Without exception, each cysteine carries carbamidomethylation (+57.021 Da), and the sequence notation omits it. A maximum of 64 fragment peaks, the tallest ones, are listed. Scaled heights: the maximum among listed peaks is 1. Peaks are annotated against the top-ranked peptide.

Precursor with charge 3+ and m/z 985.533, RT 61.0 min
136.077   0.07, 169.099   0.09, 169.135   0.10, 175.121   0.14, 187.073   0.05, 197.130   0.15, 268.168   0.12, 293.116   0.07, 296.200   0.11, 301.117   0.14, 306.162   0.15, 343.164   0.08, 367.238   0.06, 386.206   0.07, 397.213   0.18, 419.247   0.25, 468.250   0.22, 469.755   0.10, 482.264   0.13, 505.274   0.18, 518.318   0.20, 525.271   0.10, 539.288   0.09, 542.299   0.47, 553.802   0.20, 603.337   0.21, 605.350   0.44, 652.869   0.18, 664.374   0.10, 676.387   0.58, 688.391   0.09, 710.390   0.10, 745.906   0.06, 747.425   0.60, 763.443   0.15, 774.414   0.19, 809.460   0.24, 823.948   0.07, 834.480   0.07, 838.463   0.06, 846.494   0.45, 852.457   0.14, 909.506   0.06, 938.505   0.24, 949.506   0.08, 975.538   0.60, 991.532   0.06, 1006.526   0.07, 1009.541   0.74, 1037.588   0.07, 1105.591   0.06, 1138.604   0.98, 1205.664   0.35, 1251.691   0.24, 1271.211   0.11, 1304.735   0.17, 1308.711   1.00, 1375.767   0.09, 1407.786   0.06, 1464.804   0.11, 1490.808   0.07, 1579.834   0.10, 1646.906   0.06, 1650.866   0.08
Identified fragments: 175.12: y1, 306.16: y2, 419.25: y3, 518.32: y4, 605.35: y5, 676.39: y6, 747.43: y7, 846.49: y8, 975.54: y9, 1138.60: y10, 1251.69: y11, 1308.71: y12, 1407.79: y13, 1464.80: y14, 1579.83: y15, 1650.87: y16, 542.30: b5, 710.39: b7, 809.46: b8, 938.51: b9, 469.76: b9^2, 1009.54: b10, 505.27: b10^2, 553.80: b11^2, 1205.66: b12, 603.34: b12^2, 1304.74: b13, 652.87: b13^2, 1375.77: b14, 688.39: b14^2, 1490.81: b15, 745.91: b15^2, 774.41: b16^2, 1646.91: b17, 823.95: b17^2, 852.46: b18^2, 169.10: b2-NH3, 525.27: b5-NH3, 991.53: b10-H2O, 169.14: internal PV-CO, 187.07: internal GE, 197.13: internal PV, 268.17: internal PAV, 293.12: internal YE, 296.20: internal PVV, 301.12: internal GEN, 343.16: internal VADG, 367.24: internal APVV, 397.21: internal PAVE, 468.25: internal PAVEA, 482.26: internal PVVAD, 539.29: internal PVVADG, 136.08: imm Y
Proposed peptides: {"KGENIPAVEAPVVADGVGLYEVAASVIMR": "near certain"}
PTMs: none | Theoretical neutral mass: 2953.5583 Da | Bonds covered: 23 of 28 | Protein's organism: Homo sapiens | Precursor neutral mass: 2953.577 Da

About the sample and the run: This sample is of Homo sapiens origin. Precursor fragmentation: HCD.